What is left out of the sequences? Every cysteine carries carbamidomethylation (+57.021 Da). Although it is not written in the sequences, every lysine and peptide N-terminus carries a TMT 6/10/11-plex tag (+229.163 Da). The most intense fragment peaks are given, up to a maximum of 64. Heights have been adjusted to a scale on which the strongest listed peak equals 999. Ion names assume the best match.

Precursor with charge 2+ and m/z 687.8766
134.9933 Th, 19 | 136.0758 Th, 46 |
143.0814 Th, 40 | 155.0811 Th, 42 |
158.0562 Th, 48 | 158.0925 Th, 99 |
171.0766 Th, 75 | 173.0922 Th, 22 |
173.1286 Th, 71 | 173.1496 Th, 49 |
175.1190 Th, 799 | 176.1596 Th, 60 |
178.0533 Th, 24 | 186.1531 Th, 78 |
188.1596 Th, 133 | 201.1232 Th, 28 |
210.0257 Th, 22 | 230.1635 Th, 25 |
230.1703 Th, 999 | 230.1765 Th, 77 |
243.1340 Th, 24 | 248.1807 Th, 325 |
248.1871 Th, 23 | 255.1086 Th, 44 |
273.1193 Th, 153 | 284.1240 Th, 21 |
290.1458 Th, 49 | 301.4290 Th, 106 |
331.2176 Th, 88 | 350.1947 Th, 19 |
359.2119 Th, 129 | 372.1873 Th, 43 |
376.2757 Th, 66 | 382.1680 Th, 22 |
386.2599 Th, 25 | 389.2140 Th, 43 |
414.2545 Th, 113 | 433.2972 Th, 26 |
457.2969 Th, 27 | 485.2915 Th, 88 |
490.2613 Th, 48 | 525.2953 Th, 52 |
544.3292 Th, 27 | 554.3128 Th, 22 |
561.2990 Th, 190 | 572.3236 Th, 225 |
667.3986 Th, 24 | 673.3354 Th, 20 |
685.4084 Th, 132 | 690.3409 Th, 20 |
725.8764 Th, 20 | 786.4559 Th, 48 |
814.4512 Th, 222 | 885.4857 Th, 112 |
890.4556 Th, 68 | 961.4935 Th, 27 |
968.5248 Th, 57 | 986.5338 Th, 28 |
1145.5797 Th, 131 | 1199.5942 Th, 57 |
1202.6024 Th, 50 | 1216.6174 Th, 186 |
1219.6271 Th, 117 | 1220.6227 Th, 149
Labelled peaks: y1 +R (175.1190), y2 +D (290.1458), y3 +V (389.2140), y4 +T (490.2613), y5 +A (561.2990), y6 +E (690.3409), y8 +SL (890.4556), y9 +A (961.4935), b2 +PS (414.2545), b3 +A (485.2915), b4 +S (572.3236), b5 +L (685.4084), b6 +E (814.4512), b7 +A (885.4857), b8 +T (986.5338), y1-NH3 (158.0925), y2-NH3 (273.1193), y3-NH3 (372.1873), b4-H2O (554.3128), b5-H2O (667.3986), b8-H2O (968.5248), a2 (386.2599), a3 (457.2969), a4 (544.3292), a6 (786.4559), int(AT-H2O) (155.0811), int(AT) (173.0922), int(SL-CO) (173.1286), int(SL) (201.1232), int(LE) (243.1340), whole tag (230.1703)
Likeliest peptide: PSASLEATVDR (secure)
Modifications: only the fixed ones | Molecular formula: C55[13C]4H100N15[15N]O21 | Calculated monoisotopic mass: 1373.7353 Da | Precursor mass error: +2.4 ppm | Intensity explained: 62% | Backbone bonds with an ion: 9 of 10 | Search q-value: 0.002 | Source protein: Small ribosomal subunit protein mS31 (Mrps31, Q61733) | Organism: Mus musculus | Order not fixed by the main ion series: P1-S2

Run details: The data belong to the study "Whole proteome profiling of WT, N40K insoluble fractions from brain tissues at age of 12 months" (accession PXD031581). The sample analysed here came from Mus musculus. Experimental condition: run type: fraction series; material: hippocampus; time: 12 months of age; extract: RIPA-insoluble fraction (8 M urea, 2% SDS); tmt mix: wild type and N40K transgenic; fraction: 29. Protein digestion was performed with trypsin. The mass spectrometer used was Q Exactive HF, with HCD as the fragmentation method.